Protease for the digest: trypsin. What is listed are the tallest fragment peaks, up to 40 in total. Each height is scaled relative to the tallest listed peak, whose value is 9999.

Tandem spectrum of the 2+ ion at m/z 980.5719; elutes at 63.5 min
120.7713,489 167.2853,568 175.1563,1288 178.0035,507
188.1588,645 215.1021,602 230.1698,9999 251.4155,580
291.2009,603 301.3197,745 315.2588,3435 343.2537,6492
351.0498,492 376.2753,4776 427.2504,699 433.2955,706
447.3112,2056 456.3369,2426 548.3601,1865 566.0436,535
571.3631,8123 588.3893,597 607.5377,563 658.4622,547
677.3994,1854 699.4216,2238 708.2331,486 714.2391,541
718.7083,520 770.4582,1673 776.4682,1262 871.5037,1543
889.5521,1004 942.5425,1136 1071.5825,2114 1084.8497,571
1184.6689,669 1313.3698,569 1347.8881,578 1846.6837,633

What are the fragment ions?
y1 376.2753; y2 447.3112; y3 548.3601; y4 677.3994; y5 776.4682; y6 889.5521; b1 343.2537; b2 456.3369; b3 571.3631; b4 699.4216; b5 770.4582; b6 871.5037; b7 942.5425; b8 1071.5825; b9 1184.6689; a1 315.2588; whole tag 230.1698

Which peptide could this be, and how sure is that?
(tmt)-LIDQATAEIVETAK(tmt)
Assignment confidence: 0.99
Next best: none in contention

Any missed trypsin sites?
There are none.

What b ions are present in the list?
b1, b2, b3, b4, b5, b6, b7, b8 and b9.

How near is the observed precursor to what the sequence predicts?
The calculated value is m/z 980.5720, and the resulting error is -0.1 ppm.

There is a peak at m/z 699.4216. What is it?
At m/z 699.4216: b4, corresponding to the first 4 residues (LIDQ), charge 1+.